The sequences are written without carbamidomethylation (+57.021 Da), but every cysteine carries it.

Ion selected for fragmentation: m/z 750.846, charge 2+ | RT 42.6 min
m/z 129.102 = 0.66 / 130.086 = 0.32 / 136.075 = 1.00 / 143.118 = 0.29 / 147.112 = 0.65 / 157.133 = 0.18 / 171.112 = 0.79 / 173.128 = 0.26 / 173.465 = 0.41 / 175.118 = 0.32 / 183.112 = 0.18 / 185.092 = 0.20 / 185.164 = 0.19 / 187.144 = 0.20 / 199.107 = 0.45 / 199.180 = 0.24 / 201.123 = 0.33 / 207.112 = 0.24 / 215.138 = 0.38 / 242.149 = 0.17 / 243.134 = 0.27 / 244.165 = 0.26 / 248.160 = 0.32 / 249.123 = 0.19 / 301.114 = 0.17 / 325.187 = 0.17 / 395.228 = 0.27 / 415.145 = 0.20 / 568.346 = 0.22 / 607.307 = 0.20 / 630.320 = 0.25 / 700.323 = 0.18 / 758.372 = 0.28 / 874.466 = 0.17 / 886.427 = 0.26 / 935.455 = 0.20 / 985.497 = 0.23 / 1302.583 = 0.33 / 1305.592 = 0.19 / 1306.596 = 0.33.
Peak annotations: 147.112 (y1 +K), 248.160 (y2 +T), 395.228 (y3 +F), 758.372 (y6 +TFD), 886.427 (y7 +Q), 985.497 (y8 +V), 1302.583 (y11 +SDD), 700.323 (y12++ +P), 199.107 (b2 +TP), 129.102 (y1-H2O), 130.086 (y1-NH3), 171.112 (a2), 415.145 (int(PSDD))
Best match: TPSDDVQTFDFTK (99%)
Explained intensity: 41%
Backbone bonds with an ion: 8 of 12
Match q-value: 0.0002

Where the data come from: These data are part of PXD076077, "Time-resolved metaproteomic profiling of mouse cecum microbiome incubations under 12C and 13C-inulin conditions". The protein sample was treated with trypsin for digestion. Spectra were recorded on Orbitrap Fusion using HCD fragmentation.